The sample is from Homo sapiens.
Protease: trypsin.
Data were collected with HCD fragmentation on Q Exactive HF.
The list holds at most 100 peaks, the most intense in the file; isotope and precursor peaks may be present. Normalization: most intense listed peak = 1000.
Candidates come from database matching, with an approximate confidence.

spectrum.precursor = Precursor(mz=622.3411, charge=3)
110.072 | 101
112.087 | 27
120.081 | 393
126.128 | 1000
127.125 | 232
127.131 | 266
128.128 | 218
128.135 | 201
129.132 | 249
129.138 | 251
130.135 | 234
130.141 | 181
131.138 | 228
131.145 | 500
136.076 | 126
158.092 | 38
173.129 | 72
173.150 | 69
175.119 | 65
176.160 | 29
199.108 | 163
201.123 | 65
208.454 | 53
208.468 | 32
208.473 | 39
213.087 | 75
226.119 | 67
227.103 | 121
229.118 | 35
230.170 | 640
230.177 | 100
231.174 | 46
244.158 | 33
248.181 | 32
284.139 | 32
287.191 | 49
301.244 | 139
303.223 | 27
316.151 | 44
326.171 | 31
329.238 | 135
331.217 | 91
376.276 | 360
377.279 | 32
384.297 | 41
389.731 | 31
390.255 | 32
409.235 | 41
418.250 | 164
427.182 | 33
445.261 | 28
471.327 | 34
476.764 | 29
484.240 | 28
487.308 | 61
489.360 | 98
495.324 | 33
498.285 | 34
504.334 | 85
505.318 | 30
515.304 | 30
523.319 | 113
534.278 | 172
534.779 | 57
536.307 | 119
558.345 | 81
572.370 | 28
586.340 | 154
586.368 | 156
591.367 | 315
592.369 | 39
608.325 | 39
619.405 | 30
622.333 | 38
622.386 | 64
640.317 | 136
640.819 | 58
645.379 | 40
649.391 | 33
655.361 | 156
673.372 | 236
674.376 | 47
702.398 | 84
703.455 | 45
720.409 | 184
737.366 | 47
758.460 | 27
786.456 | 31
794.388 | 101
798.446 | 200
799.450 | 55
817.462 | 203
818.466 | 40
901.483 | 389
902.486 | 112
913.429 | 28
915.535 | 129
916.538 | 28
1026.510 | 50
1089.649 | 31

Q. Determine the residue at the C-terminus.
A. Lysine, K.

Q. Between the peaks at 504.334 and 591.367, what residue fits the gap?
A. Difference 87.033, in line with serine (S) (residue mass 87.032).

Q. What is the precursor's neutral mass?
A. Take the m/z, subtract 1.00728, multiply what remains by 3, and you get 1864.001 Da.

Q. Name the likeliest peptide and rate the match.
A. [+229.1629]-TSPASLDFPESQK[+229.1629] (firm)

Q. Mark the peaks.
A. imm(F) (120.081), reporter ion (126.128), reporter ion (127.125), reporter ion (127.131), reporter ion (128.128), reporter ion (128.135), reporter ion (129.132), reporter ion (129.138), reporter ion (130.135), reporter ion (130.141), reporter ion (131.138), reporter ion (131.145), whole tag (230.170), whole tag M+1 (231.174), y2-NH3++ (244.158), a1 (303.223), int. SLD (316.151), b1 (331.217), y1 (376.276), y1 M+1 (377.279), a2 (390.255), y5++ (409.235), b2 (418.250), int. PASLD (484.240), a3 (487.308), y2 (504.334), b3 (515.304), a4 (558.345), b4 (586.340), y3 (591.367), y3 M+1 (592.369), a5 (645.379), b5-H2O (655.361), b5 (673.372), b5 M+1 (674.376), y4-H2O (702.398), y4 (720.409), a6 (758.460), b6 (786.456), y5 (817.462), y5 M+1 (818.466), b7 (901.483), b7 M+1 (902.486)

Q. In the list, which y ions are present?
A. y1, y2, y3, y4 and y5.

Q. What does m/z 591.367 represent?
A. m/z 591.367 = y3; the last 3 residues (SQK), charge 1+.

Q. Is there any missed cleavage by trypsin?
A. There are none.

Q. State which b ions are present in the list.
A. b1, b2, b3, b4, b5, b6 and b7.